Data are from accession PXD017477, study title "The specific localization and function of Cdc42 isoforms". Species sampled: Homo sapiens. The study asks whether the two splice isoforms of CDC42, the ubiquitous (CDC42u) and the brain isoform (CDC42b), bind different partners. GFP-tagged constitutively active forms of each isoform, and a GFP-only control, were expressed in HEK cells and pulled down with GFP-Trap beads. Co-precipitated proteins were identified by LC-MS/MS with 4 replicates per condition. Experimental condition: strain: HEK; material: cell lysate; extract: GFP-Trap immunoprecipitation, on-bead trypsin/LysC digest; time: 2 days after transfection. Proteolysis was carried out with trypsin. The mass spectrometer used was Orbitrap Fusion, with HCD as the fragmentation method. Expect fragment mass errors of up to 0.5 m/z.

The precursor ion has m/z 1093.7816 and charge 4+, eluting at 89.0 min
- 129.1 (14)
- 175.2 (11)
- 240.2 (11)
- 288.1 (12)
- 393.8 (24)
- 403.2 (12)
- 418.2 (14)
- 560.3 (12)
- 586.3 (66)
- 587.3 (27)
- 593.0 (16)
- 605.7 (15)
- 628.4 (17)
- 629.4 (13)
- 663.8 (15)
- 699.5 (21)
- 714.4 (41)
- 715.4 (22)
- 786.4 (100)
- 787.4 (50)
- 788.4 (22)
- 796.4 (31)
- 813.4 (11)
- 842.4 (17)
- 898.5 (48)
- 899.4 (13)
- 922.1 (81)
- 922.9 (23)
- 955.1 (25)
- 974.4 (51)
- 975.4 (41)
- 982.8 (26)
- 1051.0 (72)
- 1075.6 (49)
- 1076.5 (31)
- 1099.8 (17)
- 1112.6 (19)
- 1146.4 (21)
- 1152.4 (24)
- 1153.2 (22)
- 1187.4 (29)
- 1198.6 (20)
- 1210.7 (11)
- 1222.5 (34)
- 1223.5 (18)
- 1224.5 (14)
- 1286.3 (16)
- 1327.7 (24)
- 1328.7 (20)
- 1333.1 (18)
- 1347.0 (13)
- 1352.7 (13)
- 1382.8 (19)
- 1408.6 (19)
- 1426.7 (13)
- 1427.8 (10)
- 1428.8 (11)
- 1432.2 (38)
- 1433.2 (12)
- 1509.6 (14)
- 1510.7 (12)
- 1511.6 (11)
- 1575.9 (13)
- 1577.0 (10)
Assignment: KEKER(+0.98)PEISLPSDFEHTIHVGFDAVTGEFTGMPEQWAR [0.30]
Fragment matches:
m/z 786.4: y6
m/z 922.1: b24^3
m/z 1051.0: b28^3
m/z 974.4: y8
m/z 787.4: y6 iso1
m/z 1075.6: y9
m/z 898.5: b7
m/z 975.4: y8 iso1
m/z 1222.5: y10
m/z 1076.5: y9 iso1
m/z 955.1: y25^3 or b25^3
m/z 393.8: y6^2
m/z 1408.6: y12
m/z 1382.8: b24^2
m/z 1223.5: y10 iso1
m/z 1509.6: y13
m/z 1347.0: b23^2
m/z 1575.9: b28^2
m/z 560.3: y4
m/z 175.2: y1
m/z 240.2: b2-H2O